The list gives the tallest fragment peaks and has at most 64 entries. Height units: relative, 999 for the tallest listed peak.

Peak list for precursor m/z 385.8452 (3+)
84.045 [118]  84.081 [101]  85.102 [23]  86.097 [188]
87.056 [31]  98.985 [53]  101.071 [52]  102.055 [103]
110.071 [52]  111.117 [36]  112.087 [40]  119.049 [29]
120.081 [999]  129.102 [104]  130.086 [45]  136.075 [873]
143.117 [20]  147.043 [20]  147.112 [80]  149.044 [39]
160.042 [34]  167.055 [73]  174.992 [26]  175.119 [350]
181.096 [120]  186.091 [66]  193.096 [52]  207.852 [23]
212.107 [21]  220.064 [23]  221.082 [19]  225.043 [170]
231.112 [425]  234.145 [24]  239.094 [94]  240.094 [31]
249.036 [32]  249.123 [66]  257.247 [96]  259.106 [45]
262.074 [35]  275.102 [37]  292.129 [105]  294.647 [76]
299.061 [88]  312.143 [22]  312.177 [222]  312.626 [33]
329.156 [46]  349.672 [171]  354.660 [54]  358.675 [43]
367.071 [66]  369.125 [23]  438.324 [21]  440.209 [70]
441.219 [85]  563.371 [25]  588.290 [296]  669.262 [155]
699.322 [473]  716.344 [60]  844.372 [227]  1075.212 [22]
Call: EFYQFEHR (confidence 0.99)
Elemental formula: C54H70N14O15 | Calculated mass: 1154.5145 Da | Mass error: -0.6 ppm | Bonds covered: 6 of 7 | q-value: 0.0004 | Neutral mass: 1154.514 Da | Residues the ladder does not order: E1-F2
Fragment ions: imm. E-H2O at 84.05 | imm. Q at 101.07 | a1 at 102.06 | imm. H at 110.07 | imm. R-NH3 at 112.09 | imm. F at 120.08 | imm. Y at 136.08 | y1 at 175.12 | y3-H2O++ at 212.11 | a2 at 249.12 | b2-H2O at 259.11 | int(YQ) at 292.13 | y4++ at 294.65 | y2 at 312.18 | y5-H2O++ at 349.67 | y5++ at 358.68 | y6++ at 440.21 | y3 at 441.22 | y4 at 588.29 | y5-NH3 at 699.32 | y5 at 716.34

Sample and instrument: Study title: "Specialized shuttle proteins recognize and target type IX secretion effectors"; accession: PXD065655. Source organism: Flavobacterium johnsoniae. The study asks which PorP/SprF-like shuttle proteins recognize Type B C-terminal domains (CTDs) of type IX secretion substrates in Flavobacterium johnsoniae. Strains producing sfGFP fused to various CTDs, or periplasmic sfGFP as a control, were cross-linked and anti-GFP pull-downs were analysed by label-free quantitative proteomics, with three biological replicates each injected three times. Recorded for this sample: strain: CJ1827 (streptomycin-resistant derivative of ATCC 17061); material: cell lysate; medium: Casitone Yeast Extract (CYE); extract: anti-GFP co-immunoprecipitation after DSSO cross-linking. For digestion, trypsin was used. Tandem mass spectra were obtained on Q Exactive Plus. Note that fragments of known charge are reported as if singly charged.